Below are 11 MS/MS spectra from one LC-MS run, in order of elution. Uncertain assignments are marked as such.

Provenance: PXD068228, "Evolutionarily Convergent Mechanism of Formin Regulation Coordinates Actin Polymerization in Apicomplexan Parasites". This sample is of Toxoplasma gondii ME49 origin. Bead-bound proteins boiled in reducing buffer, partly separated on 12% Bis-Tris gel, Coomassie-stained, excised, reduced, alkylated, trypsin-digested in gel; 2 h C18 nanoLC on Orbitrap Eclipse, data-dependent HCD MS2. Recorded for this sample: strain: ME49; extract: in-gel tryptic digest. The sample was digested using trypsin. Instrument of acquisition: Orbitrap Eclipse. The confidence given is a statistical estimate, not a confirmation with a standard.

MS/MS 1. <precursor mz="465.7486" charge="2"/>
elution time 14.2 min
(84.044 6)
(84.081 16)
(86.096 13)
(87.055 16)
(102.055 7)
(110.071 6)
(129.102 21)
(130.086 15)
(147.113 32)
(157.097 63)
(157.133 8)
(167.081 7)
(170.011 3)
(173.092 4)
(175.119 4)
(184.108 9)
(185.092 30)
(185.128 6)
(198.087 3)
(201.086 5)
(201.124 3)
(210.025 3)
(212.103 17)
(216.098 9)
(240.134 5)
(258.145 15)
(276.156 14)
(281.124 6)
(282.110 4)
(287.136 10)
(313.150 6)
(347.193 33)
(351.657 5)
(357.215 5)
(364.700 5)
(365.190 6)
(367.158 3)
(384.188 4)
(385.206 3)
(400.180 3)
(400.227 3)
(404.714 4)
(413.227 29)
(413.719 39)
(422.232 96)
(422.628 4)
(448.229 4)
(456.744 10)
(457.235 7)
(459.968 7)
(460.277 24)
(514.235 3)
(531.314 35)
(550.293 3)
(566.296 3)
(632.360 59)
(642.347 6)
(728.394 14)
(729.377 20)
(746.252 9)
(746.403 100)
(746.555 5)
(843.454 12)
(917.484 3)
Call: SPQTWRR
Match confidence: speculative
Other candidates: SPAVGKDEK (speculative)
Another sequence also explains some of the peaks.
Marked peaks, taking the likeliest candidate: Q-NH3 immonium 84.044; a_2 157.097; b_2-H2O 167.081; y_1 175.119; b_2 185.092; b_3 313.150; y_5-H2O^2+ 364.700; y_5-NH3^2+ 365.190; y_6-H2O^2+ 413.227; y_6-NH3^2+ 413.719; y_6^2+ 422.232; precursor-H2O^2+ 456.744; precursor-NH3^2+ 457.235; y_5-H2O 728.394; y_5-NH3 729.377; y_5 746.403; y_6 843.454

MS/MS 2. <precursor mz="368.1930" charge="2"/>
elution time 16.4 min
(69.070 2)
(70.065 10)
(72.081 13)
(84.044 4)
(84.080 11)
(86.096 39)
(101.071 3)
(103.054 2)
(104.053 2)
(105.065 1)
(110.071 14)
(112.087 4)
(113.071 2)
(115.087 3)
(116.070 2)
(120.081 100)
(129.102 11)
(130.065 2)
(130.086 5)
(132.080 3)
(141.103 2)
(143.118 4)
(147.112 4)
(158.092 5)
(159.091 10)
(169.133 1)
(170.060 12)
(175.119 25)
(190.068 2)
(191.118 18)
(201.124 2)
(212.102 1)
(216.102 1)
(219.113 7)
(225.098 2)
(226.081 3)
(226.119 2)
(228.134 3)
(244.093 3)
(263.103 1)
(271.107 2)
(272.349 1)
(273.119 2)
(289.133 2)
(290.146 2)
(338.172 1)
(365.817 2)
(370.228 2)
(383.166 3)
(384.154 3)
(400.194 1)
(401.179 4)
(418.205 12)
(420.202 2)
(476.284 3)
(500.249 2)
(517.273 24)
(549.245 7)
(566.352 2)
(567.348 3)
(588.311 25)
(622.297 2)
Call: FALDGGR
Match confidence: speculative
Other candidates: FADGVAR (speculative); FAAEAAR (speculative)
Another sequence also explains some of the peaks.
Marked peaks, taking the likeliest candidate: L/I immonium 86.096; R-NH3 immonium 112.087; F immonium 120.081; y_1-NH3 158.092; y_1 175.119; a_2 191.118; b_2 219.113; y_5-NH3 500.249; y_5 517.273; y_6 588.311

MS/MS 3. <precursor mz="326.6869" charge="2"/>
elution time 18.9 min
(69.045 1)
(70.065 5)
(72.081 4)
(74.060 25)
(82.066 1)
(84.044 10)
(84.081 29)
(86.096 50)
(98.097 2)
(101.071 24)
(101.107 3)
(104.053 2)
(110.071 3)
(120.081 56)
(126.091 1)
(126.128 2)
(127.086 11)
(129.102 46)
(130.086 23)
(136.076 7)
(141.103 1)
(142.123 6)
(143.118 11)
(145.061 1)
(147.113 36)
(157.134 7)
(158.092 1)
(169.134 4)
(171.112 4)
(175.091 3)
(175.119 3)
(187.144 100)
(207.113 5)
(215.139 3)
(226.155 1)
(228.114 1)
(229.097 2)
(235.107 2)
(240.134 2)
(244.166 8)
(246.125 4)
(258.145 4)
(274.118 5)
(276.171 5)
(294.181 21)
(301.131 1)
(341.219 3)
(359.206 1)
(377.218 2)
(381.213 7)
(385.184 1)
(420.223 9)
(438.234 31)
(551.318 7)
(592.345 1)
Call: unknown

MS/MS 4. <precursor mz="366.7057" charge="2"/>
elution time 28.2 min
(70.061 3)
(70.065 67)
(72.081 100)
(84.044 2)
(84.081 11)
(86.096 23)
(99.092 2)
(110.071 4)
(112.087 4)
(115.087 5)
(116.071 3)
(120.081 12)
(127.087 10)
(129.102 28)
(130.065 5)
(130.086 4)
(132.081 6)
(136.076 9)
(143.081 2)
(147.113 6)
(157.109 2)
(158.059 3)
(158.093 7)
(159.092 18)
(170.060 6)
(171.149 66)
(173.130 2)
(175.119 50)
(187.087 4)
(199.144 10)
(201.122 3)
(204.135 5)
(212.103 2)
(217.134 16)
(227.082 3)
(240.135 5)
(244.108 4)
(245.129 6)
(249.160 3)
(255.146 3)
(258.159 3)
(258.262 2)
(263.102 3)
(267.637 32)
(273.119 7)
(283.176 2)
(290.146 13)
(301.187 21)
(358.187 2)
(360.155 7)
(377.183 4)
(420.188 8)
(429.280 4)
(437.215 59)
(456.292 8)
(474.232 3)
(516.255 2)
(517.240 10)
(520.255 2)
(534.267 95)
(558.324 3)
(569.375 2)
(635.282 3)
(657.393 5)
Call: KATAADR
Match confidence: speculative
Other candidates: none
Marked peaks: K-NH3 immonium 84.081; R-NH3 immonium 112.087; y_1-H2O 157.109; y_1-NH3 158.093; y_1 175.119; y_2-NH3 273.119; b_3-H2O 283.176; y_2 290.146; b_3 301.187; precursor-NH3^2+ 358.187

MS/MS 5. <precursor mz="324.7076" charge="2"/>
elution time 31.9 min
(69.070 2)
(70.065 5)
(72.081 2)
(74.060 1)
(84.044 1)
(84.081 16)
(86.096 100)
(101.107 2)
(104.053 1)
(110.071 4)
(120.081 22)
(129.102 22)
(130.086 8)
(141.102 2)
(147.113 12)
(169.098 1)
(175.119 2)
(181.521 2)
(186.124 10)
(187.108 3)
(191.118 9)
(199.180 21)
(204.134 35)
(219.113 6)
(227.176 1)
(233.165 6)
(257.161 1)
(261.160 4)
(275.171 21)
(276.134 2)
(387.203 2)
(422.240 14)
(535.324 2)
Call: unidentified

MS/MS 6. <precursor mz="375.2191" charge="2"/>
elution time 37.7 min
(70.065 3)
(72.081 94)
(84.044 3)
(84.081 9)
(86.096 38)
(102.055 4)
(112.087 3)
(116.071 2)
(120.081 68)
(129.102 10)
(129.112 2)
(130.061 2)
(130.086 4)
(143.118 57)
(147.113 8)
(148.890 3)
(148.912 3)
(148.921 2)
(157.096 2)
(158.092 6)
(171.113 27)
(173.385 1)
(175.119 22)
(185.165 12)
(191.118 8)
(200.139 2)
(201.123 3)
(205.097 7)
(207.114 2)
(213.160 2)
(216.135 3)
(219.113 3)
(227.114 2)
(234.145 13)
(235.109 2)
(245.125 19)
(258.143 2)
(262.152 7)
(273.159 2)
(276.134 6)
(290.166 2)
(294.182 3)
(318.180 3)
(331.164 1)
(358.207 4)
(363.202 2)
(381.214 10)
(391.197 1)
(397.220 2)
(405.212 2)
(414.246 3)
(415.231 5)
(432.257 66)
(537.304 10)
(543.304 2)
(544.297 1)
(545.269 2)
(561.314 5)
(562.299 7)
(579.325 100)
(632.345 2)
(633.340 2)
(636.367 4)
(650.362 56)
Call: VAFGLSR
Match confidence: fair
Other candidates: none
Marked peaks: V immonium 72.081; L/I immonium 86.096; R-NH3 immonium 112.087; F immonium 120.081; R immonium 129.112; a_2 143.118; y_1-NH3 158.092; b_2 171.113; y_1 175.119; AF-CO internal 191.118; LS internal 201.123; FG internal 205.097; AF internal 219.113; y_2-NH3 245.125; GLS internal 258.143; y_2 262.152; AFG internal 276.134; y_5^2+ 290.166; b_3 318.180; y_3-NH3 358.207; FGLS internal 405.212; y_4-H2O 414.246; y_4-NH3 415.231; y_4 432.257; y_5-H2O 561.314; y_5-NH3 562.299; y_5 579.325; y_6-NH3 633.340; y_6 650.362

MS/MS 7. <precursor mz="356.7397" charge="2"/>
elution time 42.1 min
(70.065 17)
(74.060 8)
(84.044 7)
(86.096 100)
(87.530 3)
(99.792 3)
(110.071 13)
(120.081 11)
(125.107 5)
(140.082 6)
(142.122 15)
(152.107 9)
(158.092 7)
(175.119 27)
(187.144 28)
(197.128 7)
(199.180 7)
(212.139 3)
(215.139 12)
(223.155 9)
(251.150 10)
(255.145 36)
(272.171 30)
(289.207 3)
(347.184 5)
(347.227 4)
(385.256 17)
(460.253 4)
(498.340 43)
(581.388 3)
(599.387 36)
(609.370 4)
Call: no reliable match

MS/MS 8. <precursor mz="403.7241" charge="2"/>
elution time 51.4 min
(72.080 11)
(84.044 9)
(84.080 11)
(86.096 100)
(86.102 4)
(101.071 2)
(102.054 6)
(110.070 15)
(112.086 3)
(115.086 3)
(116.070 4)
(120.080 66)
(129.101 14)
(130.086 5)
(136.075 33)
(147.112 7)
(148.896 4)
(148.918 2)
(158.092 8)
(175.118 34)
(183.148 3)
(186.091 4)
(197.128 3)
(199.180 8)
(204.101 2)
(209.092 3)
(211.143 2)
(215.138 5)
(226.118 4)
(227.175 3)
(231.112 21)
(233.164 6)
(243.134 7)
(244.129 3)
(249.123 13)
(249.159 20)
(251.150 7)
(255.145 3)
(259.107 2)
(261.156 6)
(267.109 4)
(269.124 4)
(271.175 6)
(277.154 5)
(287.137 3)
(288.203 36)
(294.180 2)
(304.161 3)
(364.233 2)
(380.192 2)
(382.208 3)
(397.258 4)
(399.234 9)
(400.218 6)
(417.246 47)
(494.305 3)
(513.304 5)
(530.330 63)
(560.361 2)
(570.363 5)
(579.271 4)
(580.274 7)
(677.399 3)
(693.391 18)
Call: ELNGVFK
Match confidence: tentative
Other candidates: ELFGGVGK (speculative)
Another sequence also explains some of the peaks.
Marked peaks, taking the likeliest candidate: V immonium 72.080; E-H2O immonium 84.044; K-NH3 immonium 84.080; L/I immonium 86.096; a_1 102.054; F immonium 120.080; y_1-H2O 129.101; y_1-NH3 130.086; y_1 147.112; a_2 215.138; b_2 243.134; y_2-NH3 277.154; y_2 294.180; y_6 677.399

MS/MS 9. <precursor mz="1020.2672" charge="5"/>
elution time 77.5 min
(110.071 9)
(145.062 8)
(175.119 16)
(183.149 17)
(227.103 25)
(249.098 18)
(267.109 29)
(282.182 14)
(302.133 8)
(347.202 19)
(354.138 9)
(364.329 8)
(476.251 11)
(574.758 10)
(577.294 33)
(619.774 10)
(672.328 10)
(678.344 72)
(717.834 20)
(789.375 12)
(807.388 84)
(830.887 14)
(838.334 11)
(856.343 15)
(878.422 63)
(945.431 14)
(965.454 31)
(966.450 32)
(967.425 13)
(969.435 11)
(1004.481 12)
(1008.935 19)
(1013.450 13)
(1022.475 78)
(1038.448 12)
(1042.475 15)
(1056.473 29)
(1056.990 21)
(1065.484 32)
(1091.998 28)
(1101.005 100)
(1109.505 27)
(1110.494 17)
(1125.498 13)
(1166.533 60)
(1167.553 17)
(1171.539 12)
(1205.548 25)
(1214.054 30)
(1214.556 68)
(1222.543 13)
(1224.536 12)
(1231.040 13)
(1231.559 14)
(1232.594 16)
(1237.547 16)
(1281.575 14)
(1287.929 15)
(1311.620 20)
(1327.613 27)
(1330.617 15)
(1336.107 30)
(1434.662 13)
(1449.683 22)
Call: not identified

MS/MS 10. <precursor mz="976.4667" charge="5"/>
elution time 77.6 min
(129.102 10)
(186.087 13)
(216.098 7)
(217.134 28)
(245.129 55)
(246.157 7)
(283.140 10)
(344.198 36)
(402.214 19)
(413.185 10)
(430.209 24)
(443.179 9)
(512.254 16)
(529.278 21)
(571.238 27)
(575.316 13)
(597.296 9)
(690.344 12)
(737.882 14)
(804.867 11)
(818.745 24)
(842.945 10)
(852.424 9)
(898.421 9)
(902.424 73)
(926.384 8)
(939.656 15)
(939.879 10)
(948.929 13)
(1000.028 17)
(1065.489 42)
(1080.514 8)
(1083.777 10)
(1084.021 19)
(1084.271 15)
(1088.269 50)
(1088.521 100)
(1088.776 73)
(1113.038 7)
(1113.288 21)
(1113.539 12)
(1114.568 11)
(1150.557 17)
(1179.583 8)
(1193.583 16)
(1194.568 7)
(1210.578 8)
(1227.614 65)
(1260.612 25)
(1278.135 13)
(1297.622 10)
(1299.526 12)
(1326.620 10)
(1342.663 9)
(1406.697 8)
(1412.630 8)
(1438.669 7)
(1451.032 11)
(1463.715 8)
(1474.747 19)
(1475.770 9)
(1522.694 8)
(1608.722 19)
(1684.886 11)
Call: no peptide assigned

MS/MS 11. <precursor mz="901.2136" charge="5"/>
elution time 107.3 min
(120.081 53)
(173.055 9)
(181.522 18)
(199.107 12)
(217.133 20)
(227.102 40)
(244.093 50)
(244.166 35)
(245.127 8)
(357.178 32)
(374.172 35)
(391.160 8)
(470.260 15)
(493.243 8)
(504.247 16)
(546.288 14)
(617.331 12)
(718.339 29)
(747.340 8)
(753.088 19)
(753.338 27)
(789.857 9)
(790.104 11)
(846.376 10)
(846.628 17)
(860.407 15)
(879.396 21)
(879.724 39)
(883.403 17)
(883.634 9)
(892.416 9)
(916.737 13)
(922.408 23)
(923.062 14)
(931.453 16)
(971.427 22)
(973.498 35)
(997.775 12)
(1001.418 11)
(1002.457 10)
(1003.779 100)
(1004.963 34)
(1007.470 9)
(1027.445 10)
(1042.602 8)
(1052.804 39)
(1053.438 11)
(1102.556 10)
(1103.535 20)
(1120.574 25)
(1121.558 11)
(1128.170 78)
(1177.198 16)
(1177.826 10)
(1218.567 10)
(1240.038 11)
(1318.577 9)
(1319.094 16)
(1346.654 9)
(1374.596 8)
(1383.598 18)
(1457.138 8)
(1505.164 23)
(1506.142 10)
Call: DGALLFDQLFPEFPFEGTSMNHPQHYAGHDTANVGDSSQPK
Match confidence: good
Other candidates: none
Marked peaks: F immonium 120.081; b_2 173.055; PE-CO internal 199.107; FP-CO internal 217.133; PE internal 227.102; b_3 244.093; y_2 244.166; FP internal 245.127; b_4 357.178; FPE internal 374.172; FDQ internal 391.160; b_5 470.260; LFDQ internal 504.247; y_5 546.288; b_6 617.331; y_7 718.339; PEFPFE internal 747.340; b_8 860.407; y_25^3+ 879.396; y_25^3+ M+1 879.724; y_17-H2O^2+ 883.403; y_17^2+ 892.416; y_26^3+ 922.408; y_9 931.453; y_27^3+ 971.427; b_9 973.498; y_28^3+ 1003.779; y_19^2+ 1004.963; y_29^3+ 1052.804; b_10-H2O 1102.556; y_11 1103.535; b_10 1120.574; y_31^3+ 1128.170; y_32^3+ 1177.198; y_12 1218.567; y_25^2+ 1318.577; b_12 1346.654; y_26-NH3^2+ 1374.596; y_28^2+ 1505.164